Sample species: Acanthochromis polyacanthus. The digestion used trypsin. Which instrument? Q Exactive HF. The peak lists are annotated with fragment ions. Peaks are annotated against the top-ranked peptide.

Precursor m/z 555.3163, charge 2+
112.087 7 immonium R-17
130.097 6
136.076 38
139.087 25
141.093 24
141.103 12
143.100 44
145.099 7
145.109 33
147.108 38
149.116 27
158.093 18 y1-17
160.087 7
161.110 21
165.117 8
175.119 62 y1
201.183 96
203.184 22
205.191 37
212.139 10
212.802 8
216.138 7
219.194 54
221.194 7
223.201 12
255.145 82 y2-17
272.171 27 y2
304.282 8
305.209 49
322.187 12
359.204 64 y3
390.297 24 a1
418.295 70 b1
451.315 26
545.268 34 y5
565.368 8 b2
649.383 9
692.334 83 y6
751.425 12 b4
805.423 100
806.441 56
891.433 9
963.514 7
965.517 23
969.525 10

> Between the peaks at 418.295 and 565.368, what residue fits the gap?
Gap: 147.073 | Match: phenylalanine (F) | Residue mass: 147.068

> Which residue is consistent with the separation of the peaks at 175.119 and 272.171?
Spacing 97.052 -> proline (P), residue mass 97.053.

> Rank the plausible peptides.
{"[iTRAQ8plex]-IFGESPR": "very high, 99%"}